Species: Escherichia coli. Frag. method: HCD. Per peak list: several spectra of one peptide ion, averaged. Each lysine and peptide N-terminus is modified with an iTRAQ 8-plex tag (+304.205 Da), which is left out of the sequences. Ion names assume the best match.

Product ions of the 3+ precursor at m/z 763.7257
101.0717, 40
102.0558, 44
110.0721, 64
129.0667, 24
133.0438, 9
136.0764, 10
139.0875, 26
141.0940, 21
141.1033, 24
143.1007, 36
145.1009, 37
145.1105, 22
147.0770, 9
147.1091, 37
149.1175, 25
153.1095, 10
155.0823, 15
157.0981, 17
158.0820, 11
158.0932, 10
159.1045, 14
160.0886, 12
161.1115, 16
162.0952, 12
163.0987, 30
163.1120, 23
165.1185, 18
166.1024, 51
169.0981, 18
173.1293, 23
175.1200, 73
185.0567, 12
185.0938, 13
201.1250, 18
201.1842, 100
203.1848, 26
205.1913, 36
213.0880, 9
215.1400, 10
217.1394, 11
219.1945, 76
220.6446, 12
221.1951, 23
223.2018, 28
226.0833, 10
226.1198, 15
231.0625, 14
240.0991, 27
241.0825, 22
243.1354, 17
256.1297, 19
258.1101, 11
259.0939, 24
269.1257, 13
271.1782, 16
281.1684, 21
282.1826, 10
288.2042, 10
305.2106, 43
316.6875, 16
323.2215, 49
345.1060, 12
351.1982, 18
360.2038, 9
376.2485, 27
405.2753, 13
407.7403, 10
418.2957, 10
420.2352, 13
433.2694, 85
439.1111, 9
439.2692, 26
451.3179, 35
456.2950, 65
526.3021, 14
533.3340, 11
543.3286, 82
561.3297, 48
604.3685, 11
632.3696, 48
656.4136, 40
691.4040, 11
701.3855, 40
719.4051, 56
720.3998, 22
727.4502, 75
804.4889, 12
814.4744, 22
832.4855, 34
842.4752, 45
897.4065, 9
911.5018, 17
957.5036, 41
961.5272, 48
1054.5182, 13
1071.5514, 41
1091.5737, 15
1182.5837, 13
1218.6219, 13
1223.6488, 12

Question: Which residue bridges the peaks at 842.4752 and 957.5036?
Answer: The difference is 115.0284, which corresponds to asparagine (N) with deamidation, residue mass 115.0269.

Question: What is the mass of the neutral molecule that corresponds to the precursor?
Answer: From (m/z − 1.00728) × 3 we get 2288.155 Da.

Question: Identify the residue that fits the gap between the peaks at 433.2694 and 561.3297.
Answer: Difference 128.0603, in line with glutamine (Q) (residue mass 128.0586).

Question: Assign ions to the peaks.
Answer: y1 +R at 175.1200 | y2 +I at 288.2042 | y4 +PA at 456.2950 | y5 +S at 543.3286 | y6 +L at 656.4136 | y7 +A at 727.4502 | y8 +D at 842.4752 | y9 +N(deam) at 957.5036 | y10 +N at 1071.5514 | b1 +Q at 433.2694 | b2 +Q at 561.3297 | b3 +A at 632.3696 | b4 +S at 719.4051 | b5 +L at 832.4855 | b6 +E at 961.5272 | b8 +EQ at 1218.6219 | y1-NH3 at 158.0932 | y2-NH3 at 271.1782 | y4-NH3 at 439.2692 | y5-NH3 at 526.3021 | y10-NH3 at 1054.5182 | y11-NH3 at 1182.5837 | b4-H2O at 701.3855 | b5-H2O at 814.4744 | a1 at 405.2753 | a2 at 533.3340 | a3 at 604.3685 | a4 at 691.4040 | a5 at 804.4889 | int(SPA) at 256.1297 | int(PAI) at 282.1826 | int(NN(deam)D) at 345.1060 | imm(Q) at 101.0717 | imm(E) at 102.0558 | tag ion at 305.2106 | b4 13C at 720.3998

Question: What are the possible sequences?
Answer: QQASLEEQNN(deam)DALSPAIR
ID confidence: near certain
Also possible: none close

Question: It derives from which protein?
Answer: Dihydrolipoyllysine-residue succinyltransferase component of 2-oxoglutarate dehydrogenase complex (sucB, P0AFG6), residues 102 to 119.

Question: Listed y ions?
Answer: y1, y2, y4, y5, y6, y7, y8, y9 and y10.